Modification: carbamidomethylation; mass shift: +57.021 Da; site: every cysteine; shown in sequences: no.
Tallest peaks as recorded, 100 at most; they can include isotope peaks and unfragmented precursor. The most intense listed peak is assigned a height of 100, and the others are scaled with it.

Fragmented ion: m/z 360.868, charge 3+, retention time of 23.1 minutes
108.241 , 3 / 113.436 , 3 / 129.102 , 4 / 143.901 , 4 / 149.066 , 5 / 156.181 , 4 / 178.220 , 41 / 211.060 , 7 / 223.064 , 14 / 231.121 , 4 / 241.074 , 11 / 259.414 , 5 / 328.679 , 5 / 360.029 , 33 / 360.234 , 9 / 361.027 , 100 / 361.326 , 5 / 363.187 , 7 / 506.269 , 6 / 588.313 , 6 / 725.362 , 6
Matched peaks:
363.187 → y6++
588.313 → y5
725.362 → y6
Putative peptide: LK[GG]HQDGIR (55%)

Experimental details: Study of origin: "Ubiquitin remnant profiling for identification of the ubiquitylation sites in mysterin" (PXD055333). The origin of the sample is Homo sapiens. Recorded for this sample: strain: HEK293T; material: cells; genotype: mysterin RING finger mutant (H4014N) overexpression; extract: K-ε-GG ubiquitin remnant peptide enrichment. Cleavage enzyme: trypsin. Spectra were acquired by HCD fragmentation; the instrument was Orbitrap Fusion Lumos.